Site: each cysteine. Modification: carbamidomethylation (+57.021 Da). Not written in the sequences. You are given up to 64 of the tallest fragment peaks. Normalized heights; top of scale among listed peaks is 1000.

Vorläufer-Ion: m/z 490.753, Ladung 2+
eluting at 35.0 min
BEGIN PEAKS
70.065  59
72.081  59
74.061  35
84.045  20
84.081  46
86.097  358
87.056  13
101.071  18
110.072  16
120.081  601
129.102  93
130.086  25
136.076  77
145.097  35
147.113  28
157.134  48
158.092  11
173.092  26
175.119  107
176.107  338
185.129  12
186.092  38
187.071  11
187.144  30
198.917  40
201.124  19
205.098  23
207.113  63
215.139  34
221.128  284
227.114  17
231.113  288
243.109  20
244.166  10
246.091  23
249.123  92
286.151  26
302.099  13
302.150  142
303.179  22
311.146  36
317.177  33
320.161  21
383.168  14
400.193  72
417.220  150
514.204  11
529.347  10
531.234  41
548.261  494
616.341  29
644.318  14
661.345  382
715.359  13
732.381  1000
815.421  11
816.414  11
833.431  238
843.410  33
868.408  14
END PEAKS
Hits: {"FTALMNQR": "firm, 99%"}
Modifications: none
Chemical formula: C42H69N13O12S
Intensity explained: 79%
Bonds covered: 7 of 7
From protein: ABC transporter substrate-binding protein (FUT82_16130, A0A0B7GUW2)
Location: 328-335
Residues whose order the peaks leave open: none
Ions assigned: 732.381 y6; 120.081 imm(F); 548.261 y4; 661.345 y5; 86.097 imm(L/I); 231.113 b2-H2O; 221.128 a2; 833.431 y7; 417.220 y3; 302.150 b3-H2O; 175.119 y1; 249.123 b2; 400.193 y3-NH3; 157.134 int AL-CO; 531.234 y4-NH3; 145.097 int TA-CO; 74.061 imm(T); 173.092 int TA; 286.151 y2-NH3; 246.091 int MN; 303.179 y2; 320.161 b3; 243.109 int NQ; 84.045 imm(Q-NH3); 101.071 imm(Q); 644.318 y5-NH3; 87.056 imm(N); 715.359 y6-NH3; 185.129 int AL; 815.421 y7-H2O; 158.092 y1-NH3

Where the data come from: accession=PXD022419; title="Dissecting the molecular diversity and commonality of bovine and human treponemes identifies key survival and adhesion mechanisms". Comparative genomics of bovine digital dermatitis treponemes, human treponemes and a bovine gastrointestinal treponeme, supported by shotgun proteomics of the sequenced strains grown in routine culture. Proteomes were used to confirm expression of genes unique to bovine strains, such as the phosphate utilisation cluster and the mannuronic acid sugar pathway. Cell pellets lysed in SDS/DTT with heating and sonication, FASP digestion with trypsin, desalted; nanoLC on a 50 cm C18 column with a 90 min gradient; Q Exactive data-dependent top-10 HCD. Recorded for this sample: organism: Treponema phagedenis; material: cell pellet. Enzyme used for proteolysis: trypsin. Instrument used: Q Exactive.